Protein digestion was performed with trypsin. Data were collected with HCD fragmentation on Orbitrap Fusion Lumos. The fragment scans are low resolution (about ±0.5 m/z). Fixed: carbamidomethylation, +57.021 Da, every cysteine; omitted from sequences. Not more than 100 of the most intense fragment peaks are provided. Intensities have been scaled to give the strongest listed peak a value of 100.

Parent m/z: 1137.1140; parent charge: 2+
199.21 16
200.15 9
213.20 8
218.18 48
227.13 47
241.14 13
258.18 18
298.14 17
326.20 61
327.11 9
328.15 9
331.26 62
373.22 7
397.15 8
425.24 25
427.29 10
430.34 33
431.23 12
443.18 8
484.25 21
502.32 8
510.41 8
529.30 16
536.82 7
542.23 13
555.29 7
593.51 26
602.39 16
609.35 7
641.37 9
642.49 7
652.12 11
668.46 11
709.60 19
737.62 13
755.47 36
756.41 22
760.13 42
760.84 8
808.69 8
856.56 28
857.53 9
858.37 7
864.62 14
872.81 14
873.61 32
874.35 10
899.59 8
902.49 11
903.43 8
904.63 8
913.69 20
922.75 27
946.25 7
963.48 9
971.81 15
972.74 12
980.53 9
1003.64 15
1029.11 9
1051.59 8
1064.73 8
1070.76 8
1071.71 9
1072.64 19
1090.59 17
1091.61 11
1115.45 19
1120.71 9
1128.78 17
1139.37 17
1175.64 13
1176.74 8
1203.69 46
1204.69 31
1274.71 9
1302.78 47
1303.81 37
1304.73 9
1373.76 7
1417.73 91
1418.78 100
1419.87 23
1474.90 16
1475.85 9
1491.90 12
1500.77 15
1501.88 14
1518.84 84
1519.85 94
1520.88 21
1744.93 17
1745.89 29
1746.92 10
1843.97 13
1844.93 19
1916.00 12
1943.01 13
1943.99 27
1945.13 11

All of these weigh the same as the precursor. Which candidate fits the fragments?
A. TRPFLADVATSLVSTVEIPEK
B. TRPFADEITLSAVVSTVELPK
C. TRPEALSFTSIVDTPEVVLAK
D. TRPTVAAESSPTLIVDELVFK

Option C.

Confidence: very likely
What each peak is:
| m/z | ion |
|---|---|
| 218.18 | y2+ |
| 241.14 | b2-NH3+ |
| 258.18 | b2+ |
| 331.26 | y3+ |
| 430.34 | y4+ |
| 431.23 | y4+ isotope |
| 484.25 | b4+ |
| 529.30 | y5+ |
| 536.82 | b10-H2O++ |
| 555.29 | b5+ |
| 602.39 | b11++ |
| 641.37 | y6-NH3+ |
| 652.12 | b12++ |
| 668.46 | b6+ |
| 709.60 | b13++ |
| 755.47 | y7+ or b7+ |
| 760.13 | y14++ or b14++ |
| 808.69 | b15++ |
| 856.56 | y8+ |
| 857.53 | y8+ isotope |
| 902.49 | b8+ |
| 922.75 | b17++ |
| 1003.64 | b9+ |
| 1070.76 | y10+ |
| 1072.64 | b10-H2O+ |
| 1090.59 | b10+ |
| 1091.61 | b10+ isotope |
| 1175.64 | a11+ |
| 1203.69 | b11+ |
| 1204.69 | b11+ isotope |
| 1274.71 | a12+ |
| 1302.78 | b12+ |
| 1303.81 | b12+ isotope |
| 1417.73 | b13+ |
| 1418.78 | b13+ isotope |
| 1500.77 | b14-H2O+ |
| 1518.84 | y14+ |
| 1519.85 | y14+ isotope |
| 1744.93 | b16+ |
| 1843.97 | b17+ |
| 1943.01 | b18+ |